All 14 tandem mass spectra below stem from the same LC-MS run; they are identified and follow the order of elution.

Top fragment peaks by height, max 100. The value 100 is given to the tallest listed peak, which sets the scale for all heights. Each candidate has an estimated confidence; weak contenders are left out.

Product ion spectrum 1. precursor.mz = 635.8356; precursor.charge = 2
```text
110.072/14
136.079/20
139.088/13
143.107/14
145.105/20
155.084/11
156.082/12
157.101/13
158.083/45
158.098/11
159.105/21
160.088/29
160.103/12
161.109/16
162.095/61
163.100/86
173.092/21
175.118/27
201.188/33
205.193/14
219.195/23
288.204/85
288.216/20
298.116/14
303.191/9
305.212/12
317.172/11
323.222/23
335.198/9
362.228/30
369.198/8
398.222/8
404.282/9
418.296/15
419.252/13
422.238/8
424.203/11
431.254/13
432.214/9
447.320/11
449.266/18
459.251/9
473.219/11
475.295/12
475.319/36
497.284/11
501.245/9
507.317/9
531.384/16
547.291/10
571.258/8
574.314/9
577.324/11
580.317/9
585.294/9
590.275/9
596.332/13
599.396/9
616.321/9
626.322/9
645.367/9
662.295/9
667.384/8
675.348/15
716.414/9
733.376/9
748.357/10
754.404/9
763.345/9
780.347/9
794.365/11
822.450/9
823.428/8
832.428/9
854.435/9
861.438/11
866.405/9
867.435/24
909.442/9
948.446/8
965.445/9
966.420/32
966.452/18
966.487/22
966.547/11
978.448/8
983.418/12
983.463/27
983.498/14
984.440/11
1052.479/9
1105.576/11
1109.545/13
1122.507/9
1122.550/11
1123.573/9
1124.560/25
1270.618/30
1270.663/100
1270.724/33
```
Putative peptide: (+304.21)-GSFASNDIR
P(correct): 0.99
Modified residues: an iTRAQ 8-plex tag on the N-terminus; Molecular formula: C47[13C]7H87N16[15N]O18; Order taken from the database: N6-D7
Fragment assignments: 175.118 is y1 | 288.204 is y2 | 305.212 is cleaved tag | 362.228 is b1 | 431.254 is b2-H2O | 449.266 is b2 | 596.332 is b3 | 667.384 is b4 | 675.348 is y6 | 754.404 is b5 | 909.442 is y8 | 965.445 is b7-H2O | 966.452 is b7-NH3 | 983.463 is b7 | 1270.663 is precursor

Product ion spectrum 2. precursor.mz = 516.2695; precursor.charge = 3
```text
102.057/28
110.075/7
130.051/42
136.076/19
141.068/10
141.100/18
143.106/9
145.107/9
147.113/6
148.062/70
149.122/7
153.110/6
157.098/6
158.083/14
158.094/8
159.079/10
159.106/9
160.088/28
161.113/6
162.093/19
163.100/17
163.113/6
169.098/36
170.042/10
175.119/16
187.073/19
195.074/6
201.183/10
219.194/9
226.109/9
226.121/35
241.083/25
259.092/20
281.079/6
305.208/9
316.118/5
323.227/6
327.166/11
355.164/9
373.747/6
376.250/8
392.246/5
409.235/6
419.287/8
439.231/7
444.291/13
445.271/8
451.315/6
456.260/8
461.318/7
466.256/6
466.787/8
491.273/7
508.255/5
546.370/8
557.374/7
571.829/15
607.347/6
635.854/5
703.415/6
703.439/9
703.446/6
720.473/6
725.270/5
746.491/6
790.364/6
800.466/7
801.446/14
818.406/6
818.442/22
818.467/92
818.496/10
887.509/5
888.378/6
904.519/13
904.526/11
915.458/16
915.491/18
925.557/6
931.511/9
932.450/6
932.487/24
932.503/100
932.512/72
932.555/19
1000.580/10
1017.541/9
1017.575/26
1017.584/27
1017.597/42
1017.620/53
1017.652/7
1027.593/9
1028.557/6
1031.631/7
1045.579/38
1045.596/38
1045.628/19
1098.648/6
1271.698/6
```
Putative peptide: (+304.21)-RIEDNLPAGEE
P(correct): 0.99
Modified residues: an iTRAQ 8-plex tag on the N-terminus; Molecular formula: C58[13C]7H107N18[15N]O24; Order taken from the database: I2-E3
Fragment assignments: 102.057 is imm(E) | 130.051 is y1-H2O | 148.062 is y1 | 226.121 is internal PAG | 259.092 is y2-H2O | 316.118 is y3-H2O | 355.164 is internal PAGE | 461.318 is b1 | 557.374 is b2-NH3 | 571.829 is b7^2 | 607.347 is b8^2 | 635.854 is b9^2 | 703.439 is b3 | 800.466 is b4-H2O | 801.446 is b4-NH3 | 818.467 is b4 | 904.519 is a5 | 915.491 is b5-NH3 | 932.512 is b5 | 1017.597 is a6 | 1027.593 is b6-H2O | 1028.557 is b6-NH3 | 1045.596 is b6

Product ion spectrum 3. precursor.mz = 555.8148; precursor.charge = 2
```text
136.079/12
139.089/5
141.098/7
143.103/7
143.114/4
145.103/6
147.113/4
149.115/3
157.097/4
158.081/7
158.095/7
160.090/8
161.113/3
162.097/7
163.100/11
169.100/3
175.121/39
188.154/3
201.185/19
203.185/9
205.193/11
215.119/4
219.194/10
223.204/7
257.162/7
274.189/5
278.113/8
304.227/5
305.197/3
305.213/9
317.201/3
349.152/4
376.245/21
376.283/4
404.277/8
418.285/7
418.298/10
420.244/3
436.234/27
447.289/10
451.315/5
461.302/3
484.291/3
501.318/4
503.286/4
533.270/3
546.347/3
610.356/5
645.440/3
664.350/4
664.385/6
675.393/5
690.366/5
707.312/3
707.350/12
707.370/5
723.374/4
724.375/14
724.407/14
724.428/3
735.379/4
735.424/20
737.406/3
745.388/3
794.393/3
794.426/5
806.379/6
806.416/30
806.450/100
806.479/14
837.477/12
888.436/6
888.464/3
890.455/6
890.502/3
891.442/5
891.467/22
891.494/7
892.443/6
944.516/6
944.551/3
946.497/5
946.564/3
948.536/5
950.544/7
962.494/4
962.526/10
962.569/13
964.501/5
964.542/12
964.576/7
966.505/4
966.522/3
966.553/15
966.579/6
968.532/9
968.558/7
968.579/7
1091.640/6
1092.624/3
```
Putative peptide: (+304.21)-AAQDFVR
P(correct): 0.90
Modified residues: an iTRAQ 8-plex tag on the N-terminus; Molecular formula: C42[13C]7H79N14[15N]O14; Order taken from the database: Q3-D4
Fragment assignments: 158.095 is y1-NH3 | 175.121 is y1 | 257.162 is y2-NH3 | 274.189 is y2 | 305.213 is cleaved tag | 376.245 is b1 | 447.289 is b2 | 664.350 is y5 | 690.366 is b4 | 735.379 is y6

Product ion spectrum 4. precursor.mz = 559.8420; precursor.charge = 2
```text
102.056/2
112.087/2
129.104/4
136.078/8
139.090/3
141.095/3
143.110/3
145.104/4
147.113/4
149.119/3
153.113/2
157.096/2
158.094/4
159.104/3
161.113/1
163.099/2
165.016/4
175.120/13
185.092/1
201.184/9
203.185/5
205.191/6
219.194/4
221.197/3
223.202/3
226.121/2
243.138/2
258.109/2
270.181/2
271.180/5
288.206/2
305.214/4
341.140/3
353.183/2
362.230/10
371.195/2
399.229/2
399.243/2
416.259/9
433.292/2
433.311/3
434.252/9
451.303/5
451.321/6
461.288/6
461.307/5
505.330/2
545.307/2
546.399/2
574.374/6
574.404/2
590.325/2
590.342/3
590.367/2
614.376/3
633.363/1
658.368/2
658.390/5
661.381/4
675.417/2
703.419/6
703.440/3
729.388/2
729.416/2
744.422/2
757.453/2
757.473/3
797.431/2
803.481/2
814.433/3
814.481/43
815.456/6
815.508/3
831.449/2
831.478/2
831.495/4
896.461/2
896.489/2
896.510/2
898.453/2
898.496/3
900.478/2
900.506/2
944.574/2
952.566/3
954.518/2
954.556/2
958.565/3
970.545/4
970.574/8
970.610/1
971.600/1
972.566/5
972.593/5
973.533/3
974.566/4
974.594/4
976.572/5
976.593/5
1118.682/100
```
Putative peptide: (+304.21)-GVLEQLR
P(correct): 0.99
Modified residues: an iTRAQ 8-plex tag on the N-terminus; Molecular formula: C42[13C]7H87N14[15N]O14; Order taken from the database: none
Fragment assignments: 102.056 is imm(E) | 112.087 is imm(R-NH3) | 158.094 is y1-NH3 | 175.120 is y1 | 271.180 is y2-NH3 | 288.206 is y2 | 305.214 is cleaved tag | 362.230 is b1 | 399.229 is y3-NH3 | 416.259 is y3 | 433.311 is a2 | 461.307 is b2 | 545.307 is y4 | 546.399 is a3 | 658.390 is y5 | 703.419 is b4 | 757.453 is y6 | 831.495 is b5 | 944.574 is b6 | 1118.682 is precursor

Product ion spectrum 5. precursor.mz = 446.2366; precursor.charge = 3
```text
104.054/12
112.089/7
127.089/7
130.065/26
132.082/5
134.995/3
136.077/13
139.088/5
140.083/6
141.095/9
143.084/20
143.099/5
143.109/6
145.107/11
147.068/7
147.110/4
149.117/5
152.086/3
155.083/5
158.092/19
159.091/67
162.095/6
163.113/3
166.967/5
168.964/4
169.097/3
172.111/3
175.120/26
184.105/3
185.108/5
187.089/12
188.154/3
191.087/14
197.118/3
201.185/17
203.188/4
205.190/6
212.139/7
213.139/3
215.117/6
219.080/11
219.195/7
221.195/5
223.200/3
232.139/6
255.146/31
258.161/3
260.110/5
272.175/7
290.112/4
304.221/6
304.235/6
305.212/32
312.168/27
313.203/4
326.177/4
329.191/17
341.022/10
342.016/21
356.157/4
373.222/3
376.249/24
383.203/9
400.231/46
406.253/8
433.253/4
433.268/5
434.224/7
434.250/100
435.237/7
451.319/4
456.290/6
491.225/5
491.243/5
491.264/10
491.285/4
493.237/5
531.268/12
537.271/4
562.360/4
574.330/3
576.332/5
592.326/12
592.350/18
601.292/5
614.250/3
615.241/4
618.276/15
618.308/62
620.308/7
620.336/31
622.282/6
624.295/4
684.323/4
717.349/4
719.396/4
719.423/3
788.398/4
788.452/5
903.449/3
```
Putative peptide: (+304.21)-EWVSMAGPR
P(correct): 0.99
Modified residues: an iTRAQ 8-plex tag on the N-terminus; Molecular formula: C52[13C]7H93N16[15N]O16S; Order taken from the database: none
Fragment assignments: 104.054 is imm(M) | 155.083 is internal GP | 158.092 is y1-NH3 | 159.091 is imm(W) | 175.120 is y1 | 219.080 is internal SM | 255.146 is y2-NH3 | 272.175 is y2 | 305.212 is cleaved tag | 312.168 is y3-NH3 | 329.191 is y3 | 383.203 is y4-NH3 | 400.231 is y4 | 406.253 is a1 | 434.250 is b1 | 531.268 is y5 | 592.350 is a2 | 618.308 is y6 | 620.336 is b2 | 719.396 is b3 | 903.449 is y8

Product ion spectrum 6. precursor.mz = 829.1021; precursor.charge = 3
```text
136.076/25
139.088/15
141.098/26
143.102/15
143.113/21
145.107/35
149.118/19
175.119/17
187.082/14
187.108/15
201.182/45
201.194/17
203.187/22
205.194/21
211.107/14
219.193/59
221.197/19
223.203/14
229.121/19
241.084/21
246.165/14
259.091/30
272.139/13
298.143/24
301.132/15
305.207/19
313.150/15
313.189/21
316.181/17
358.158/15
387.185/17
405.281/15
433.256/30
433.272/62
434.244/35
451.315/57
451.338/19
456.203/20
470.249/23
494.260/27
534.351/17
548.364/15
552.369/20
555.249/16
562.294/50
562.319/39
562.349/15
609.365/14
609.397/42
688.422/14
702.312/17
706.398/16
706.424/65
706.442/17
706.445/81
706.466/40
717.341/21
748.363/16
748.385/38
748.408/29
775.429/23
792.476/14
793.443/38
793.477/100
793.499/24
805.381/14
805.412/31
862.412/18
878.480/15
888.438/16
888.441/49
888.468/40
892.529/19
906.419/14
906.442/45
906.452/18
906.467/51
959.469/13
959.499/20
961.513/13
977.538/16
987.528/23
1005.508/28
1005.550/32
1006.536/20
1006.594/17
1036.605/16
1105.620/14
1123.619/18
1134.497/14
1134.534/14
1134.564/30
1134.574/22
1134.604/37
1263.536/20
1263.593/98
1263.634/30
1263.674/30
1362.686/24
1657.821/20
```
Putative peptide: (+304.21)-QEWGTVEEVSGSVSPGTK(+304.21)
P(correct): 0.99
Modified residues: an iTRAQ 8-plex tag on the N-terminus and an iTRAQ 8-plex tag on K18; Molecular formula: C94[13C]14H173N27[15N]2O37; Order taken from the database: G11-S12
Fragment assignments: 405.281 is a1 | 433.272 is b1 | 451.315 is y1 | 534.351 is y2-H2O | 552.369 is y2 | 562.319 is b2 | 609.397 is y3 | 688.422 is y4-H2O | 706.442 is y4 | 748.385 is b3 | 793.477 is y5 | 805.412 is b4 | 888.441 is b5-H2O | 892.529 is y6 | 906.467 is b5 | 977.538 is a6 | 987.528 is b6-H2O | 1005.550 is b6 | 1036.605 is y8 | 1105.620 is y9-H2O | 1123.619 is y9 | 1134.574 is b7 | 1263.634 is b8 | 1362.686 is b9

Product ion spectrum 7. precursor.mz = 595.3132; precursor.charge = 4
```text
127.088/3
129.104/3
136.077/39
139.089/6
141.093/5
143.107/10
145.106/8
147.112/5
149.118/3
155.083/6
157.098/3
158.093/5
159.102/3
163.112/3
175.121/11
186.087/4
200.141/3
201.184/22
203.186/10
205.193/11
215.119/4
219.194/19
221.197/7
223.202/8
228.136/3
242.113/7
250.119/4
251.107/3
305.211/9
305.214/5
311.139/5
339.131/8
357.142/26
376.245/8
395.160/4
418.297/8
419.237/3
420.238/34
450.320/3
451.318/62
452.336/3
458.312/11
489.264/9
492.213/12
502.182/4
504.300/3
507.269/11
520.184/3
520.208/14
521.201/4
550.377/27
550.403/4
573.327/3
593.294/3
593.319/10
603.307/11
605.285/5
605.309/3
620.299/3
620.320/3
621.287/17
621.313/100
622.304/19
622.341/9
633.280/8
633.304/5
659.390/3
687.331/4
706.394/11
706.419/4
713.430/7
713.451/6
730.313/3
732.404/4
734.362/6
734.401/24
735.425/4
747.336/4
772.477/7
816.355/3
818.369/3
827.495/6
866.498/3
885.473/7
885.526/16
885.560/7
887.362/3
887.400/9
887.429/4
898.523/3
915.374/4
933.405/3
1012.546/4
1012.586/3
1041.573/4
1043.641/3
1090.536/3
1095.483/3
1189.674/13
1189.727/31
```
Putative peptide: (+304.21)-DSNIPGSDYINANYVK(+304.21)
P(correct): 0.99
Modified residues: an iTRAQ 8-plex tag on the N-terminus and an iTRAQ 8-plex tag on K16; Molecular formula: C91[13C]14H164N26[15N]2O34; Order taken from the database: P5-D8, Y9-I10
Fragment assignments: 136.077 is imm(Y) | 242.113 is internal PGS | 305.211 is cleaved tag | 357.142 is internal PGSD | 420.238 is b1 | 451.318 is y1 | 489.264 is b2-H2O | 507.269 is b2 | 550.377 is y2 | 593.319 is a3 | 603.307 is b3-H2O | 621.313 is b3 | 713.451 is y3 | 734.401 is b4 | 827.495 is y4 | 898.523 is y5 | 1012.586 is y6 | 1090.536 is b8

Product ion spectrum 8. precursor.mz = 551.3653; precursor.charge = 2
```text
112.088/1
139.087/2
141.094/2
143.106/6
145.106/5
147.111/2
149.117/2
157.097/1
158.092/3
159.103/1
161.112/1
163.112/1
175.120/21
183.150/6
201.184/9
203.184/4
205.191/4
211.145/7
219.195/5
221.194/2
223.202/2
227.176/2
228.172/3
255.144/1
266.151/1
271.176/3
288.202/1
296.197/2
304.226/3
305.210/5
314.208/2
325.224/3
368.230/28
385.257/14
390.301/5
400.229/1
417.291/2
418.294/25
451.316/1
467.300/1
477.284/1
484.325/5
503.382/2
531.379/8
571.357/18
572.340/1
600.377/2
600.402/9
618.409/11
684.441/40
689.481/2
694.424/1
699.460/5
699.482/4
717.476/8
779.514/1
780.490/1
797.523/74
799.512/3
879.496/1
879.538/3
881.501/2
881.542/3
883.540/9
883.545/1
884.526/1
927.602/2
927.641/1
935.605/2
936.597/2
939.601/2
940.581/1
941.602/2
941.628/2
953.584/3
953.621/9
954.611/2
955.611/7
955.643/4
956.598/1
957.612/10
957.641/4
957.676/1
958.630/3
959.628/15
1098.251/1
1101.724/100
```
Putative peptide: (+304.21)-LLSVPLR
P(correct): 0.99
Modified residues: an iTRAQ 8-plex tag on the N-terminus; Molecular formula: C44[13C]7H92N13[15N]O12; Order taken from the database: none
Fragment assignments: 158.092 is y1-NH3 | 175.120 is y1 | 271.176 is y2-NH3 | 288.202 is y2 | 305.210 is cleaved tag | 368.230 is y3-NH3 | 385.257 is y3 | 390.301 is a1 | 418.294 is b1 | 467.300 is y4-NH3 | 484.325 is y4 | 503.382 is a2 | 531.379 is b2 | 571.357 is y5 | 600.402 is b3-H2O | 618.409 is b3 | 684.441 is y6 | 689.481 is a4 | 699.460 is b4-H2O | 717.476 is b4 | 927.602 is b6 | 1101.724 is precursor

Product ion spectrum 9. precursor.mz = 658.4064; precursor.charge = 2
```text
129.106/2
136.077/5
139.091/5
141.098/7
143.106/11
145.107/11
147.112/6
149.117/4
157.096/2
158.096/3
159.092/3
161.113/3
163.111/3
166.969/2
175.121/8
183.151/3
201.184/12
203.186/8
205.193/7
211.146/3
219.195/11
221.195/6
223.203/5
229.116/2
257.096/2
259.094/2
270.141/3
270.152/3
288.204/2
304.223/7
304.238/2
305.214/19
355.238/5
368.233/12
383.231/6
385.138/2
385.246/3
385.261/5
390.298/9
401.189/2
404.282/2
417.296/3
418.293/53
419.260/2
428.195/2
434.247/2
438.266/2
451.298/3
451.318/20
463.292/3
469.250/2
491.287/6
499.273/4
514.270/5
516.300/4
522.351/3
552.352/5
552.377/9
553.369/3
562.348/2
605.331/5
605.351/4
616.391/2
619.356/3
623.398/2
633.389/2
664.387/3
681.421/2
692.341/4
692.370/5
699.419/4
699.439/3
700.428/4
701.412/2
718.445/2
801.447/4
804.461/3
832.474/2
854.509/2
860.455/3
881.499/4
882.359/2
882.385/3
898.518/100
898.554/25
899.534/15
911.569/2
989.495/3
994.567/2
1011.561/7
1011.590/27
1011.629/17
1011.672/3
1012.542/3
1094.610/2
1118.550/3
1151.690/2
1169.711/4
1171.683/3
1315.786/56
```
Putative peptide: (+304.21)-LPTAIMPLR
P(correct): 0.99
Modified residues: an iTRAQ 8-plex tag on the N-terminus; Molecular formula: C53[13C]7H106N15[15N]O14S; Order taken from the database: P2-T3, A4-I5
Fragment assignments: 158.096 is y1-NH3 | 175.121 is y1 | 288.204 is y2 | 305.214 is cleaved tag | 368.233 is y3-NH3 | 383.231 is internal PTAI | 385.261 is y3 | 390.298 is a1 | 418.293 is b1 | 499.273 is y4-NH3 | 514.270 is internal PTAIM | 516.300 is y4 | 616.391 is b3 | 700.428 is y6 | 881.499 is y8-NH3 | 898.518 is y8

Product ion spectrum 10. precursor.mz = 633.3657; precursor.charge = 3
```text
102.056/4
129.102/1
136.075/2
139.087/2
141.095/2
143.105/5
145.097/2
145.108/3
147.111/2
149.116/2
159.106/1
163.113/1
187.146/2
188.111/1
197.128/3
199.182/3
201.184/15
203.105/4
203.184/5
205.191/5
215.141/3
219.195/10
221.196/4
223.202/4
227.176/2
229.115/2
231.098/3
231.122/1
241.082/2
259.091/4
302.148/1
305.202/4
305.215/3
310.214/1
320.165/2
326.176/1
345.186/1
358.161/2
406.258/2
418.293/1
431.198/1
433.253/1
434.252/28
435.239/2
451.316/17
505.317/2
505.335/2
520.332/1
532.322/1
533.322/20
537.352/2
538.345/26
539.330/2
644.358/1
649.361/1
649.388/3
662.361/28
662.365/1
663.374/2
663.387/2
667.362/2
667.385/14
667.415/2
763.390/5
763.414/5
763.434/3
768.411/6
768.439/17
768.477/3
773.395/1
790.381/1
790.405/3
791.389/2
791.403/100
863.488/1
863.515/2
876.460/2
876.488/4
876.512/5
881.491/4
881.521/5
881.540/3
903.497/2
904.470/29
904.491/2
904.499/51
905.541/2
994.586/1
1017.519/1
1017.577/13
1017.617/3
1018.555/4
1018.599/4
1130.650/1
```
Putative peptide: (+304.21)-EVEELILTESK(+304.21)
P(correct): 0.99
Modified residues: an iTRAQ 8-plex tag on the N-terminus and an iTRAQ 8-plex tag on K11; Molecular formula: C70[13C]14H144N18[15N]2O28; Order taken from the database: none
Fragment assignments: 102.056 is imm(E) | 227.176 is internal LI | 231.098 is internal TE | 241.082 is internal EE-H2O | 259.091 is internal EE | 358.161 is internal VEE | 406.258 is a1 | 434.252 is b1 | 451.316 is y1 | 505.335 is a2 | 520.332 is y2-H2O | 533.322 is b2 | 538.345 is y2 | 644.358 is b3-H2O | 649.388 is y3-H2O | 662.365 is b3 | 667.385 is y3 | 763.414 is a4 | 768.439 is y4 | 773.395 is b4-H2O | 791.403 is b4 | 863.515 is y5-H2O | 876.488 is a5 | 881.521 is y5 | 904.491 is b5 | 1017.577 is b6 | 1130.650 is b7

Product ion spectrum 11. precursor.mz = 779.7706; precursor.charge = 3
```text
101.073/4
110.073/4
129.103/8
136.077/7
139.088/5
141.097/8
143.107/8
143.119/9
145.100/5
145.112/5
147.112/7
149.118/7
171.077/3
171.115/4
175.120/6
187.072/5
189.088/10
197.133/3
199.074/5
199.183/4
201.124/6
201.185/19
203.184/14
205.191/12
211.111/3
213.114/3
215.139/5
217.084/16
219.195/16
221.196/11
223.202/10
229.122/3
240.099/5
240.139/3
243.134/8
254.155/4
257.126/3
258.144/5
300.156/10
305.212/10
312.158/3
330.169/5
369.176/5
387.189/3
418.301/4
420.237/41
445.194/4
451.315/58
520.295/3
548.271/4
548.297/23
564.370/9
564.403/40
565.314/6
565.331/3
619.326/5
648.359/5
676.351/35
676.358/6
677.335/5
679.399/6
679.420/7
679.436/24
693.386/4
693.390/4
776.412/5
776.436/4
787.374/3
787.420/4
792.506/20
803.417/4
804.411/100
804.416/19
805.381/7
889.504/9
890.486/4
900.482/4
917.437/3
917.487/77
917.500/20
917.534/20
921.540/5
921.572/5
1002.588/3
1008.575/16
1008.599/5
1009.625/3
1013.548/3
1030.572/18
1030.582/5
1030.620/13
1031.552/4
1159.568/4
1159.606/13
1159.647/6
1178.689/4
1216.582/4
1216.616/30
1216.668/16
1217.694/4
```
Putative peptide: (+304.21)-DQQQLLEGISELDIK(+304.21)
P(correct): 0.99
Modified residues: an iTRAQ 8-plex tag on the N-terminus and an iTRAQ 8-plex tag on K15; Molecular formula: C88[13C]14H173N25[15N]2O34; Order taken from the database: none
Fragment assignments: 258.144 is internal GIS | 300.156 is internal LEG | 305.212 is cleaved tag | 387.189 is internal EGIS | 420.237 is b1 | 445.194 is internal SELD | 451.315 is y1 | 520.295 is a2 | 548.297 is b2 | 564.403 is y2 | 648.359 is a3 | 676.358 is b3 | 679.436 is y3 | 787.374 is b4-NH3 | 792.506 is y4 | 804.416 is b4 | 889.504 is a5 | 900.482 is b5-NH3 | 917.500 is b5 | 921.572 is y5 | 1002.588 is a6 | 1008.599 is y6 | 1013.548 is b6-NH3 | 1030.582 is b6 | 1159.606 is b7 | 1178.689 is y8 | 1216.668 is b8

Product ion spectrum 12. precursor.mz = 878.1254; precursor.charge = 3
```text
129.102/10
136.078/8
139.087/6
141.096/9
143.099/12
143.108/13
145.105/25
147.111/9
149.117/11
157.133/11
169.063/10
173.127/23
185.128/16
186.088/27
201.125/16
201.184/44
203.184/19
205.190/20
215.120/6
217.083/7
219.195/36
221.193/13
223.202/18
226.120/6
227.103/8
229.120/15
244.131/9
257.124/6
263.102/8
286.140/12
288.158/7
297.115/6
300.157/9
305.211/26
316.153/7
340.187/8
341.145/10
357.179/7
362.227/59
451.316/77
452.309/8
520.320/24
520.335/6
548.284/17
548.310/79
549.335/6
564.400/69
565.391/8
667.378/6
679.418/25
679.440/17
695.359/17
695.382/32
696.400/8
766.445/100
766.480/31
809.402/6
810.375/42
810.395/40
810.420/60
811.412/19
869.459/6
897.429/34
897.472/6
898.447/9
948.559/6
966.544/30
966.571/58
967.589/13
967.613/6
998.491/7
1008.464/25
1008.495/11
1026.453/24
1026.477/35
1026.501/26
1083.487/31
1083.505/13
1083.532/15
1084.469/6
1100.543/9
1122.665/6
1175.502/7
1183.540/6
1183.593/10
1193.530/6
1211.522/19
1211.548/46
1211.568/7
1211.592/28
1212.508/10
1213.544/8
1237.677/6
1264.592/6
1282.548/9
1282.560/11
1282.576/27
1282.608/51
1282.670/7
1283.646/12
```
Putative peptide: (+304.21)-GWFDSEGQALDGVSISDLK(+304.21)
P(correct): 0.99
Modified residues: an iTRAQ 8-plex tag on the N-terminus and an iTRAQ 8-plex tag on K19; Molecular formula: C103[13C]14H182N28[15N]2O38; Order taken from the database: G12-V13, S14-S16
Fragment assignments: 157.133 is internal AL-CO | 185.128 is internal AL | 186.088 is internal GQ | 229.120 is internal LD | 257.124 is internal GQA | 263.102 is internal FD | 286.140 is internal LDG | 305.211 is cleaved tag | 362.227 is b1 | 451.316 is y1 | 520.320 is a2 | 548.310 is b2 | 564.400 is y2 | 667.378 is a3 | 679.440 is y3 | 695.382 is b3 | 766.445 is y12-H2O^2 | 810.420 is b4 | 897.429 is b5 | 948.559 is y6-H2O | 966.571 is y6 | 998.491 is a6 | 1008.464 is b6-H2O | 1026.477 is b6 | 1083.505 is b7 | 1122.665 is y8 | 1193.530 is b8-H2O | 1211.568 is b8 | 1237.677 is y9 | 1264.592 is b9-H2O | 1282.608 is b9

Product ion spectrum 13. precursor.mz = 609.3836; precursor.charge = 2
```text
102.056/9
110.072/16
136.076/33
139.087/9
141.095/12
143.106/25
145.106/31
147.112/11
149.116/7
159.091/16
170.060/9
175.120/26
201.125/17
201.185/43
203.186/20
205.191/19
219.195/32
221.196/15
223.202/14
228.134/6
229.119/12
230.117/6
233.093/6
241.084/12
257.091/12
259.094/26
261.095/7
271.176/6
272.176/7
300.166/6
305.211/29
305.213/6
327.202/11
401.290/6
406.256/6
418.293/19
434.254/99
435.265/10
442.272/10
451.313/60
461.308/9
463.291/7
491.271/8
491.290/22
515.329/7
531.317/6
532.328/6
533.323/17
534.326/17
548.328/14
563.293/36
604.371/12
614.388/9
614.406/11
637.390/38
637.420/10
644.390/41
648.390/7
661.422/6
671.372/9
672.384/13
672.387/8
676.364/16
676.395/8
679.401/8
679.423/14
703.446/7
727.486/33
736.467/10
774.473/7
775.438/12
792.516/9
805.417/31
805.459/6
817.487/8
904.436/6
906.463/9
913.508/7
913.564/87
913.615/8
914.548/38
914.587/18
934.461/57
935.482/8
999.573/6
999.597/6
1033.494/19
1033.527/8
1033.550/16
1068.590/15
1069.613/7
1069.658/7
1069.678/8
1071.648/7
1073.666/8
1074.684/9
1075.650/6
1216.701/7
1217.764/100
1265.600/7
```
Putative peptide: (+304.21)-WIVNLIR
P(correct): 0.90
Modified residues: an iTRAQ 8-plex tag on the N-terminus; Molecular formula: C51[13C]7H96N15[15N]O12; Order taken from the database: none
Fragment assignments: 159.091 is imm(W) | 175.120 is y1 | 271.176 is y2-NH3 | 305.213 is cleaved tag | 401.290 is y3 | 463.291 is a1 | 491.290 is b1 | 515.329 is y4 | 604.371 is b2 | 614.406 is y5 | 703.446 is b3 | 727.486 is y6 | 817.487 is b4 | 1217.764 is precursor

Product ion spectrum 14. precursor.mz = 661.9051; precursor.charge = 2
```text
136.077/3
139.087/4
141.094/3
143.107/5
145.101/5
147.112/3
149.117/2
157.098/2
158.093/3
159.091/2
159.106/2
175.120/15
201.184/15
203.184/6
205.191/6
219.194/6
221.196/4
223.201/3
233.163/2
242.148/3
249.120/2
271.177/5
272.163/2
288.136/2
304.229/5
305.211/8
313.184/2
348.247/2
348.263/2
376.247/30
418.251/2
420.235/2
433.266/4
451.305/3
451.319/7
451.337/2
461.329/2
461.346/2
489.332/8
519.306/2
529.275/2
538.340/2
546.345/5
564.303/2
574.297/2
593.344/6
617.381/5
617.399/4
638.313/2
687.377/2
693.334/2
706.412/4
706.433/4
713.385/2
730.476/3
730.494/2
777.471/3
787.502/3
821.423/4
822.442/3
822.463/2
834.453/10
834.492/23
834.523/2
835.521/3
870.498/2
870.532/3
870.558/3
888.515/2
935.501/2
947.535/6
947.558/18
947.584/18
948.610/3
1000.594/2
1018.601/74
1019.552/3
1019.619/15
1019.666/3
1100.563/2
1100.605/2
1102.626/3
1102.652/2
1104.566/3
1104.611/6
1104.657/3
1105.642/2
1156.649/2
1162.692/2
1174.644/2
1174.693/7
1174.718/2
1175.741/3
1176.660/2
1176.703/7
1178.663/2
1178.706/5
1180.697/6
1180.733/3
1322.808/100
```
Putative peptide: (+304.21)-ALGALGTFLR
P(correct): 0.99
Modified residues: an iTRAQ 8-plex tag on the N-terminus; Molecular formula: C54[13C]7H103N16[15N]O15; Order taken from the database: T7-L9
Fragment assignments: 158.093 is y1-NH3 | 175.120 is y1 | 271.177 is y2-NH3 | 272.163 is internal LGT | 376.247 is b1 | 418.251 is y3-NH3 | 461.346 is a2 | 489.332 is b2 | 546.345 is b3 | 593.344 is y5 | 617.399 is b4 | 706.433 is y6 | 730.476 is b5 | 777.471 is y7 | 787.502 is b6 | 834.492 is y8 | 870.532 is b7-H2O | 947.558 is y9 | 1322.808 is precursor

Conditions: Source species: Felis catus. Experimental condition: time: 7 days post-infection. The enzyme used for digestion was trypsin. Run on TripleTOF 5600.